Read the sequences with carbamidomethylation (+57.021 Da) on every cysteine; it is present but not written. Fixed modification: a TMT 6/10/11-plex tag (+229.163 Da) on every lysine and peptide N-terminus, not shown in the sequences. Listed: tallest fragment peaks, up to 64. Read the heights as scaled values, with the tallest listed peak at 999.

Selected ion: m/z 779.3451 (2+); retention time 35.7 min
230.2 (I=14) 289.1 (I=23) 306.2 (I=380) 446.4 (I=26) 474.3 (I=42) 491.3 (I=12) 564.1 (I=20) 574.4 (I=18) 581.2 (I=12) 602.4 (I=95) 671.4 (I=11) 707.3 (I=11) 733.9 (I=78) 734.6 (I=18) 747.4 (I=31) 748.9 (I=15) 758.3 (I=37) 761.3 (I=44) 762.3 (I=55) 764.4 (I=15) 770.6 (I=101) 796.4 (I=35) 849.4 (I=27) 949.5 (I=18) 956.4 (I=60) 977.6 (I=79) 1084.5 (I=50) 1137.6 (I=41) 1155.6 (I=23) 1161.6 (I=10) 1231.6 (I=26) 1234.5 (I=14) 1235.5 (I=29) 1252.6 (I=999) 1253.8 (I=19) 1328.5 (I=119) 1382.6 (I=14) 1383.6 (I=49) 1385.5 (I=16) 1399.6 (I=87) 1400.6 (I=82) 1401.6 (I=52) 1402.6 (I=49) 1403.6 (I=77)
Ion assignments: 306.2 -> y2, 581.2 -> y4, 796.4 -> y6, 956.4 -> y7, 1084.5 -> y8, 1231.6 -> y9, 474.3 -> b2, 602.4 -> b3, 762.3 -> b4, 849.4 -> b5, 977.6 -> b6, 1137.6 -> b7, 1252.6 -> b8, 1383.6 -> b9, 289.1 -> y2-17, 1235.5 -> b8-17, 446.4 -> a2, 574.4 -> a3, 770.6 -> p-18^2
Candidate sequences:
1. PFQCSQCDMR - 99%
Formula: C60[13C]4H101N18[15N]O20S3 | Calculated monoisotopic mass: 1556.6737 Da | Explained intensity: 71% | Protein match: Zinc finger protein 148 (ZNF148, Q9UQR1) | Location: 198-207 | Organism: Homo sapiens | Order not shown by the fragments: none

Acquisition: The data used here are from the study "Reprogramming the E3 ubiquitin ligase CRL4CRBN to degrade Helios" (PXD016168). Organism(s): Homo sapiens. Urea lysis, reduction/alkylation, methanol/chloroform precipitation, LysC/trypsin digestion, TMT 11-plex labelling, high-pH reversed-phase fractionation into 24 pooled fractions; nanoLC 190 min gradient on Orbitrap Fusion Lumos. Recorded for this sample: run type: fraction series; strain: Jurkat; material: cells; health: T-cell acute lymphoblastic leukemia cell line; time: 4 hours; tmt channels: vehicle (DMSO) x3, ALV1 1 µM, ALV2 1 µM; fraction: 10. enzyme=trypsin. Tandem mass spectra were obtained on Orbitrap Fusion Lumos by means of CID fragmentation. Expect fragment mass errors of up to 0.5 m/z.